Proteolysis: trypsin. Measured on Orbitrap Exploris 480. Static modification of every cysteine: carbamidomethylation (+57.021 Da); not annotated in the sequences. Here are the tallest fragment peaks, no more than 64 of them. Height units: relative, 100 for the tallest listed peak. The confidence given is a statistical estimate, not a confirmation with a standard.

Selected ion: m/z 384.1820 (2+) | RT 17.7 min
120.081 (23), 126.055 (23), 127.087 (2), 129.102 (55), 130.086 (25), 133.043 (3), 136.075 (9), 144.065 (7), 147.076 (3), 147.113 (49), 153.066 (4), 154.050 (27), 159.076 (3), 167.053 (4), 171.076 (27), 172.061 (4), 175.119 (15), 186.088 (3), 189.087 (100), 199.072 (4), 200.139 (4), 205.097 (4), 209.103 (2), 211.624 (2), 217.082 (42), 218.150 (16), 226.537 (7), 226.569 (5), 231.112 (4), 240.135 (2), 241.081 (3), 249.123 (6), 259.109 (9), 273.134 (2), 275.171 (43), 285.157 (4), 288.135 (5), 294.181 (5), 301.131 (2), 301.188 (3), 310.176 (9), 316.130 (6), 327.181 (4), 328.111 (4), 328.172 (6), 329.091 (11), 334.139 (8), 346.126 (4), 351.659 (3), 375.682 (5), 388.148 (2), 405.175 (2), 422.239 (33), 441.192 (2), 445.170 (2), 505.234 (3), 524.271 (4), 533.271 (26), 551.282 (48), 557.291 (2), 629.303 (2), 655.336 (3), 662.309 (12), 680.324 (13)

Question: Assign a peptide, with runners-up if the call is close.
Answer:
- SEEFGAK (99%)

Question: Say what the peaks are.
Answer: F immonium (120.081) | y1-H2O (129.102) | y1-NH3 (130.086) | y1 (147.113) | a2 (189.087) | b2-H2O (199.072) | y2-H2O (200.139) | int(FG) (205.097) | y4^2+ (211.624) | b2 (217.082) | y2 (218.150) | y3 (275.171) | int(EFG-H2O) (316.130) | b3-H2O (328.111) | int(EFG) (334.139) | b3 (346.126) | int(EFGA) (405.175) | y4 (422.239) | y5-H2O (533.271) | y5 (551.282) | y6-H2O (662.309) | y6 (680.324)

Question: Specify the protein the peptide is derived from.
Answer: Glutamate dehydrogenase (Ferpe_1357, H9UD41), residues 239 to 245.